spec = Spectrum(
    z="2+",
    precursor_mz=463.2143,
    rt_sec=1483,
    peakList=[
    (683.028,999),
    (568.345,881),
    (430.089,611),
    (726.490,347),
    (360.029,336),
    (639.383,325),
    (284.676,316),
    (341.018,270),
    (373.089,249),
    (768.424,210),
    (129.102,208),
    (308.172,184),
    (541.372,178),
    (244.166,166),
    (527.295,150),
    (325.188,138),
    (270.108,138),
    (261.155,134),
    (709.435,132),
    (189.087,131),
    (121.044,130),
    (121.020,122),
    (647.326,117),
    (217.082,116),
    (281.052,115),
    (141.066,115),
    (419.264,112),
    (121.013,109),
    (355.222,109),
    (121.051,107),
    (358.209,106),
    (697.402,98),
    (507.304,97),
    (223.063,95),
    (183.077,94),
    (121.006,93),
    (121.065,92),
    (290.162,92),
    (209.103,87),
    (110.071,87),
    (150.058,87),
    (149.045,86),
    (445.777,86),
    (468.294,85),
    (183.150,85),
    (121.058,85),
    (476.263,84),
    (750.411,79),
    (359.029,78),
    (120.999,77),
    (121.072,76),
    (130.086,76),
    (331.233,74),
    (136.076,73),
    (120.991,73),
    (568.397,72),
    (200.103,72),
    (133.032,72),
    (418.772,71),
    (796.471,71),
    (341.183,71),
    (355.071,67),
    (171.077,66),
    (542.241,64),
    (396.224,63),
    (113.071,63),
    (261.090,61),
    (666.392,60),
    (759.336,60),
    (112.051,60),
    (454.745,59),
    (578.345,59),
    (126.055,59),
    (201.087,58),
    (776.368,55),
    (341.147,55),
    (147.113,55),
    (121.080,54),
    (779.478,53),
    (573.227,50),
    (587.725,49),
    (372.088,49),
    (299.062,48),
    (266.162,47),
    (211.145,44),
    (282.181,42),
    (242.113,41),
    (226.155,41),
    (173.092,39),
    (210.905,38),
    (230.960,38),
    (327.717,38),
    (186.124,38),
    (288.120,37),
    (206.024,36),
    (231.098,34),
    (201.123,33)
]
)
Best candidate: HAVPANGEM (good, 90%)
Mods: none
Precursor error: +1.8 ppm
Bonds covered: 5 of 8
Protein match: Tumor protein p73 (TP73, O15350)
Residues: 458-466
Observed mass: 924.414 Da
Stretches of unproven order: H1-A2, P4-A5, N6-G7
Assignments: 150.058 y1, 209.103 b2, 308.172 b3, 476.263 b5, 647.326 b7, 776.368 b8, 261.090 y2-H2O, 290.162 b3-H2O, 759.336 b8-NH3, 110.071 Imm-H
Probable co-eluting peptide: SEAGIHKAL, 2+, precursor 463.26. Ions: 217.082 b2, 288.120 b3, 331.233 y3, 468.294 y4, 709.435 y7

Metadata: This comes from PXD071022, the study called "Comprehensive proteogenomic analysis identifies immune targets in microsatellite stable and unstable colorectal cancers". Species of origin: Homo sapiens. Experimental condition: material: primary tumor tissue (sigmoid colon); clinical group: colon adenocarcinoma; extract: HLA class I peptides (W6/32 immunoprecipitation). Digestion: none; peptides measured without protease treatment. What were the spectra measured on? Orbitrap Ascend.